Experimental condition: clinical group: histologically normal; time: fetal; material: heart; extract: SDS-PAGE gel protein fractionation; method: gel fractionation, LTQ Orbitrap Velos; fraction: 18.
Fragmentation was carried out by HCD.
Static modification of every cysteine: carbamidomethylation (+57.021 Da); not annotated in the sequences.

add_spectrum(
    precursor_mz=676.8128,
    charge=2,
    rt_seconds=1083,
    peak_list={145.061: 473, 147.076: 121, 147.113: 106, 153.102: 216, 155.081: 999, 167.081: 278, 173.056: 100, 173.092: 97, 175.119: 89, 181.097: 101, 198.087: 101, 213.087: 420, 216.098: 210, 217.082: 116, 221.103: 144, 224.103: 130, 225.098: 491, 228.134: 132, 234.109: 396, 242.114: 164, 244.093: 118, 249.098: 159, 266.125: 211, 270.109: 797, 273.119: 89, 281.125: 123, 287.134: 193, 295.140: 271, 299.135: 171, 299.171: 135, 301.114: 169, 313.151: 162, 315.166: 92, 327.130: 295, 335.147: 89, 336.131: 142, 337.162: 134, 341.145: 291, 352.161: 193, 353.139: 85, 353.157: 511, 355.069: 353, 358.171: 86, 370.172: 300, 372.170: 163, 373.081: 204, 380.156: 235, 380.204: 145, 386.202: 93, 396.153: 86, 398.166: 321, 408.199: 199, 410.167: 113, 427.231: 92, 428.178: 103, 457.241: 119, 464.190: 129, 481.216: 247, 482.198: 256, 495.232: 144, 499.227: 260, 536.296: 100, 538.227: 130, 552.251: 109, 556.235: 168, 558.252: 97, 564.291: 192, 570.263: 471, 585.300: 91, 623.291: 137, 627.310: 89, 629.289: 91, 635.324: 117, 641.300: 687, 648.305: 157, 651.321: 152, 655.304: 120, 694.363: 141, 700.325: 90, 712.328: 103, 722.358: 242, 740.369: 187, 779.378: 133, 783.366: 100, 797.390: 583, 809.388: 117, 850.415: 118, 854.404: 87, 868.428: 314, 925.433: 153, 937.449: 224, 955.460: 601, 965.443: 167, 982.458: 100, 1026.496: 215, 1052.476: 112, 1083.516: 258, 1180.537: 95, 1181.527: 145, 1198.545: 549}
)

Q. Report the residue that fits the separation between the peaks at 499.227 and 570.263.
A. The peaks are 71.036 apart, matching alanine (A) with residue mass 71.037.

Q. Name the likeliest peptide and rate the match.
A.
#1 GPN(+0.98)GASAGVAAQHSQ [99%]

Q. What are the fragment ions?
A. internal N(+0.98)G-CO (145.061), y1 (147.076), b2 (155.081), internal N(+0.98)G (173.056), internal PN(+0.98) (213.087), y2-H2O (216.098), y2-NH3 (217.082), internal HS (225.098), internal AGV (228.134), y2 (234.109), a3 (242.114), internal N(+0.98)GA (244.093), internal QH (266.125), b3 (270.109), internal GASA (287.134), a4 (299.135), internal AGVA (299.171), internal SAGV (315.166), b4 (327.130), internal AQH (337.162), internal PN(+0.98)GA (341.145), y3-H2O (353.157), a5 (370.172), b5-H2O (380.156), b5 (398.166), internal AAQH (408.199), internal PN(+0.98)GAS (428.178), y4-H2O (481.216), y4-NH3 (482.198), y4 (499.227), b7-H2O (538.227), y5-H2O (552.251), b7 (556.235), y5 (570.263), y6-H2O (623.291), y6 (641.300), y14++ (648.305), b9 (712.328), y7-H2O (722.358), y7 (740.369), y8-H2O (779.378), b10 (783.366), y8 (797.390), y9-H2O (850.415), b11 (854.404), y9 (868.428), y10-H2O (937.449), y10 (955.460), b12 (982.458), y11 (1026.496), y12 (1083.516), y13-H2O (1180.537), y13-NH3 (1181.527), y13 (1198.545)

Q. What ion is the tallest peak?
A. m/z 155.081 corresponds to b2, i.e. the first 2 residues (GP), charge 1+.

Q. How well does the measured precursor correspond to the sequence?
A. Theoretical m/z 676.8131; mass error -0.4 ppm.

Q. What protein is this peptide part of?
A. Pyruvate dehydrogenase E1 component subunit beta, mitochondrial (PDHB, P11177), residues 146 to 160.

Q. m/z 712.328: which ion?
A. The peak at m/z 712.328 comes from b9, that is, the first 9 residues (GPNGASAGV), charge 1+.